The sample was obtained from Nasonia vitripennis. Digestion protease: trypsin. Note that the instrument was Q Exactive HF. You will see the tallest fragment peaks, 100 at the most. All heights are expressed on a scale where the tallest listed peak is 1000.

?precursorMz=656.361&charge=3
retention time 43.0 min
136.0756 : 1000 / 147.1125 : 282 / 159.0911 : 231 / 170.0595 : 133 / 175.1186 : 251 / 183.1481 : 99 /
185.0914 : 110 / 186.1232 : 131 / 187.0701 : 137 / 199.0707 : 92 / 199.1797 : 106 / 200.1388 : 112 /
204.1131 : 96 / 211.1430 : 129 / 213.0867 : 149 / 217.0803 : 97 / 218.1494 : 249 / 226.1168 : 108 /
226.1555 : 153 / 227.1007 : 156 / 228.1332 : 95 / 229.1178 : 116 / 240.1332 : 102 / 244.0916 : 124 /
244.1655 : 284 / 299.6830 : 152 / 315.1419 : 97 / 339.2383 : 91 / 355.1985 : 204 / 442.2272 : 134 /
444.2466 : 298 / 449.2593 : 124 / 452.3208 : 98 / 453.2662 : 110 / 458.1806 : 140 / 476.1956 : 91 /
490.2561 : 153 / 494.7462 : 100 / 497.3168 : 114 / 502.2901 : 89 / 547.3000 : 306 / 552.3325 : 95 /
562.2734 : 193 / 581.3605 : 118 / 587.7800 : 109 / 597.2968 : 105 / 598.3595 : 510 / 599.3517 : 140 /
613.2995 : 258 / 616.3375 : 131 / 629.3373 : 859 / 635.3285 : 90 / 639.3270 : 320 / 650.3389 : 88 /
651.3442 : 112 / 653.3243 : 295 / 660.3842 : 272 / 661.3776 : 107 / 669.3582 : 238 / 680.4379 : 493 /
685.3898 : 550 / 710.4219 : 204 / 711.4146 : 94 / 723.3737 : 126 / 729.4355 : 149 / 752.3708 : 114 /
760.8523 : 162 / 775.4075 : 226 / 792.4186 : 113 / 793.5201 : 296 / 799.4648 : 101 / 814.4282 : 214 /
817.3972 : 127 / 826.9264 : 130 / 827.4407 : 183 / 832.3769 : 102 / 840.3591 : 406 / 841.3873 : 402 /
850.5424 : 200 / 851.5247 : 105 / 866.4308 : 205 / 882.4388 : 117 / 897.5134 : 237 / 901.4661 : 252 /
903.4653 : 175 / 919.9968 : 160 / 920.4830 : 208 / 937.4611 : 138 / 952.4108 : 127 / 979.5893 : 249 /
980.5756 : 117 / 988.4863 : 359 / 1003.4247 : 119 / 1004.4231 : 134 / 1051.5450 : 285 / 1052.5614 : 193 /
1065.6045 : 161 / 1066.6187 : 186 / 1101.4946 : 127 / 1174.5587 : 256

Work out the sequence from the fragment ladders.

Precursor neutral mass is 1966.061 Da (m/z 656.361, charge state 3+).

For the y series, read from the C-terminus and start from water plus a proton (19.018):
y1 147.1125: +128.0947 = K
y2 244.1655: +97.0530 = P
y 598.3595: +354.1940 = an unresolved gap
y 685.3898: +87.0303 = S
y 814.4282: +129.0384 = E
y 901.4661: +87.0379 = S
y 988.4863: +87.0202 = S
y 1174.5587: +186.0724 = tentatively W, or A + D, or E + G, order unknown
From the final y ion to the whole peptide (MH+): 792.51 = an unresolved gap

b series, N-terminal end first, starting from the mass of a proton (1.007):
b2 226.1555: +225.1482 = tentatively K + P, order unknown
b3 339.2383: +113.0828 = L/I
b4 452.3208: +113.0825 = L/I
b5 581.3605: +129.0397 = E
b6 680.4379: +99.0774 = V
b7 793.5201: +113.0822 = L/I
b8 850.5424: +57.0223 = G
b9 979.5893: +129.0469 = E
b10 1066.6187: +87.0294 = S

What the steps support is <225.1482>LLEVLGESSES<354.1940>PK; they leave the rest open. L is written for L/I.

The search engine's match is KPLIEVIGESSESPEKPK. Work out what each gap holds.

225.1482 Da is KP, whose residues add up to 225.148.
354.1940 Da is PEK, whose residues add up to 354.190.
The peptide's calculated mass is 1966.062 Da.

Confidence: very strong, 99%
Peak labels:
y1: 147.1125
y2: 244.1655
y5: 598.3595
y5++: 299.6830
y6: 685.3898
y7: 814.4282
y8: 901.4661
y9: 988.4863
y9++: 494.7462
y11: 1174.5587
y11++: 587.7800
y17++: 919.9968
b2: 226.1555
b3: 339.2383
b4: 452.3208
b5: 581.3605
b6: 680.4379
b7: 793.5201
b8: 850.5424
b9: 979.5893
b10: 1066.6187
y8-H2O++: 442.2272
y12-H2O++: 635.3285
b4-NH3++: 218.1494
int. PEK: 355.1985
Apparently also in the isolation window: RGYNAYDYYNKLPEAK (3+, m/z 655.66): y4 444.2466, b5 562.2734, y7 799.4648, b8 1003.4247